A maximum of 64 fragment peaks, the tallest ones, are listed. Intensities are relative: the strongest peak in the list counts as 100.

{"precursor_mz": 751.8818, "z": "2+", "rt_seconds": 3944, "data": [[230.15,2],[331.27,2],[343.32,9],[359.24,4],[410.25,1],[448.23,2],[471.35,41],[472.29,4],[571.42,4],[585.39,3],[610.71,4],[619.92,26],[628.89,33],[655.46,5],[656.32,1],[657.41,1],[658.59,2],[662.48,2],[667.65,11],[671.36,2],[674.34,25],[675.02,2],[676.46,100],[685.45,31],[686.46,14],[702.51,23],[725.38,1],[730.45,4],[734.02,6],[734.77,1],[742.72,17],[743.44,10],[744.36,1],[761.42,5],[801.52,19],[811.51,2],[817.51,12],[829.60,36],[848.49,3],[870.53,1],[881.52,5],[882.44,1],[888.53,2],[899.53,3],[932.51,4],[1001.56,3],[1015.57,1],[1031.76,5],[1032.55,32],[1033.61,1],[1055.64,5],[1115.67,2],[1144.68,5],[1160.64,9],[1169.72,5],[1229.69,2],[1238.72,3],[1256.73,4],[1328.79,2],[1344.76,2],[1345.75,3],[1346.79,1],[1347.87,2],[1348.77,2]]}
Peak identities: b2 (471.35), b6 (829.60), y10 (1032.55), y6 (674.34), a6 (801.52), b1 (343.32), y11 (1160.64), b9 (1169.72), y7 (761.42), b4 (655.46), b8 (1055.64), b10 (1256.73), b2 13C (472.29), y8 (848.49), b10-H2O (1238.72), b6-H2O (811.51), y10 13C (1033.61)
Possible identities:
1. [TMT6plex]-LQPSSSPENSLD [very strong]
Calculated monoisotopic mass: 1501.7463 Da; Error: +1.8 ppm; Share of listed intensity explained: 36%; Bonds covered: 8 of 11; Protein: Ataxin-2-like protein (ATXN2L, Q8WWM7); Cleavage: one end was not made by the enzyme; Order not fixed by the main ion series: P3-S4, P7-E8, L11-D12

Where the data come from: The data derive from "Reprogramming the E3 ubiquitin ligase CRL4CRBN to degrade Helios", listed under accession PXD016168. The sample is from Homo sapiens. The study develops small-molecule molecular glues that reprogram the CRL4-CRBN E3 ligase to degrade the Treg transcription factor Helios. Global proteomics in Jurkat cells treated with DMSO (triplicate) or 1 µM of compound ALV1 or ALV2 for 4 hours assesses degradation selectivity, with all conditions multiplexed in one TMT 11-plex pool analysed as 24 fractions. Sample details: run type: fraction series; strain: Jurkat; material: cells; health: T-cell acute lymphoblastic leukemia cell line; time: 4 hours; tmt channels: vehicle (DMSO) x3, ALV1 1 µM, ALV2 1 µM; fraction: 18. Enzymatic digestion was performed using trypsin. Data were collected with CID fragmentation on Orbitrap Fusion Lumos. Expect fragment mass errors of up to 0.5 m/z.